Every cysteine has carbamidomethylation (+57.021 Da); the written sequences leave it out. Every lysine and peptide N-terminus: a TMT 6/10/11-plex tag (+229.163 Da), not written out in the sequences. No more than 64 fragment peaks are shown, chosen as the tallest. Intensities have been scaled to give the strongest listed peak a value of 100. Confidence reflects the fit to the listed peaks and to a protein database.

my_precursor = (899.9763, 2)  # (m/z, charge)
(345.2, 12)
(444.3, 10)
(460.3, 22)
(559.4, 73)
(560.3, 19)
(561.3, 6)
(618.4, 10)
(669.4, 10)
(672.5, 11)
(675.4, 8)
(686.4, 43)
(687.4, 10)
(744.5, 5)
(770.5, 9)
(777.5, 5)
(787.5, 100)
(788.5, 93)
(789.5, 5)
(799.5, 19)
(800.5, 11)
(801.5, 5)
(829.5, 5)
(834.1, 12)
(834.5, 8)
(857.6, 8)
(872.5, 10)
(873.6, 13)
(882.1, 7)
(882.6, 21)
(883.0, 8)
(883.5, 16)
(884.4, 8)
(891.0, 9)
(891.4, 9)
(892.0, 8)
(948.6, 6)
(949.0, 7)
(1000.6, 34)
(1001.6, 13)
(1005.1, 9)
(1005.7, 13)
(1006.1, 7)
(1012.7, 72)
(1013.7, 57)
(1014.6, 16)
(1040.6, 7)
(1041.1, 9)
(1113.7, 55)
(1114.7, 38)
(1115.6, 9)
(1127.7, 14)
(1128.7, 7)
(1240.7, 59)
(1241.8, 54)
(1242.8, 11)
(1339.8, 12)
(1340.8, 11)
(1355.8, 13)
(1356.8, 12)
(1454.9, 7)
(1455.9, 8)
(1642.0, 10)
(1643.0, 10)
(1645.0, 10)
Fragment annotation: 345.2 -> b1, 444.3 -> b2, 460.3 -> y3, 559.4 -> b3, 560.3 -> b3 13C, 669.4 -> y5-NH3 or y11-H2O 2+, 672.5 -> b4, 686.4 -> y5, 687.4 -> y5 13C, 770.5 -> b5-NH3, 787.5 -> b5, 799.5 -> y6, 800.5 -> y6 13C, 891.0 -> precursor-H2O 2+, 1000.6 -> b7, 1001.6 -> b7 13C, 1012.7 -> y8, 1013.7 -> y8 13C, 1113.7 -> b8, 1114.7 -> b8 13C, 1127.7 -> y9, 1128.7 -> y9 13C, 1240.7 -> y10, 1241.8 -> y10 13C, 1339.8 -> b10, 1340.8 -> b10 13C, 1355.8 -> y11, 1356.8 -> y11 13C, 1454.9 -> y12, 1455.9 -> y12 13C
Likeliest peptide: DVDLDNVLPEWVR
Estimated confidence: 0.99
Modifications: only the fixed ones; Chemical formula: C78[13C]4H128N19[15N]O25; Monoisotopic mass: 1797.9464 Da; Neutral mass: 1797.938 Da; Termini: one end was not made by the enzyme; Residues whose order the peaks leave open: N6-V7, P9-E10, W11-R13

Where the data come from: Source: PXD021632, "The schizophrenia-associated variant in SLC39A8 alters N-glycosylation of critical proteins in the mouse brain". Digestion enzyme: trypsin. Peptides were fragmented with CID and the spectra were recorded on Orbitrap Fusion Lumos. Fragment m/z values are accurate only to about 0.5.